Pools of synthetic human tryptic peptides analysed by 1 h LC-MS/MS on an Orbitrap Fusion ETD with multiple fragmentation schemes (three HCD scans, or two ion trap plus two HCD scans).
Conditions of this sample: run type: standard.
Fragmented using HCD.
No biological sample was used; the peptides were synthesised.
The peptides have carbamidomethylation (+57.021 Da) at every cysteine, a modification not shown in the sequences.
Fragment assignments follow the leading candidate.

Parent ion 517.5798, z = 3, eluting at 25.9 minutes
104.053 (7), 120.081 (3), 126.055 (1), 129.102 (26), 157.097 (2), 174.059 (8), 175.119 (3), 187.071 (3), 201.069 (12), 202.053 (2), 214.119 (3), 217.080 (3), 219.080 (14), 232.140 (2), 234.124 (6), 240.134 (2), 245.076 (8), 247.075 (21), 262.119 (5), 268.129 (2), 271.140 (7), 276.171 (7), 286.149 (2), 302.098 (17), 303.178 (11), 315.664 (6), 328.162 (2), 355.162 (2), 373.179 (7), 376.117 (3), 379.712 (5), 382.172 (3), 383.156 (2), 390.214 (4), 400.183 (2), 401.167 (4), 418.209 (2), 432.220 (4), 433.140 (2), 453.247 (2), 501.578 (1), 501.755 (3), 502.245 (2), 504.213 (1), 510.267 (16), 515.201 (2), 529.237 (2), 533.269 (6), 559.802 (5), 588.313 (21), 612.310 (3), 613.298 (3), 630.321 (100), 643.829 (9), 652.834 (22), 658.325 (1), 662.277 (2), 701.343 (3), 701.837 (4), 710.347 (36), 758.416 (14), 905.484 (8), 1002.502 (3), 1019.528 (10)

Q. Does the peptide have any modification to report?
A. No, nothing to report.

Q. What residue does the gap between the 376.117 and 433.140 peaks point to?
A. The residue matching the gap of 57.023 is glycine (G), residue mass 57.021.

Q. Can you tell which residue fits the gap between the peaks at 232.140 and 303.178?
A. For a gap of 71.038, the match is alanine (A), with residue mass 71.037.

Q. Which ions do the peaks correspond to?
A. y(1) (175.119), y(2) (232.140), y(3) (303.178), y(4) (432.220), y(5) (533.269), y(6) (630.321), y(6)^2 (315.664), y(7) (758.416), y(7)^2 (379.712), y(8) (905.484), y(8)^2 (453.247), y(9) (1019.528), y(9)^2 (510.267), y(10)^2 (559.802), y(11)^2 (588.313), y(12)^2 (652.834), y(13)^2 (710.347), b(2) (247.075), b(3) (376.117), b(4) (433.140), y(3)-17 (286.149), y(6)-18 (612.310), y(6)-17 (613.298), y(9)-17 (1002.502), y(9)-17^2 (501.755), y(12)-18^2 (643.829), y(13)-18^2 (701.343), y(13)-17^2 (701.837), a(2) (219.080), internal GV-28 (129.102), internal GV (157.097), internal EG (187.071), internal VN (214.119), internal DE-28 (217.080), internal NF-28 (234.124), internal DE (245.076), internal NF (262.119), internal GVN (271.140), internal FK (276.171), internal DEG (302.098), internal NFK (390.214), internal EGVN (400.183), internal DEGV (401.167), internal GVNF (418.209), M immonium (104.053), F immonium (120.081)

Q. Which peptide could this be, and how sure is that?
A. MDEGVNFKPTEAGR [very strong, 99%]

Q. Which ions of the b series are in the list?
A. b2, b3 and b4.

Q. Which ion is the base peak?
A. m/z 630.321 is identified as y(6), representing the last 6 residues (PTEAGR), charge 1+.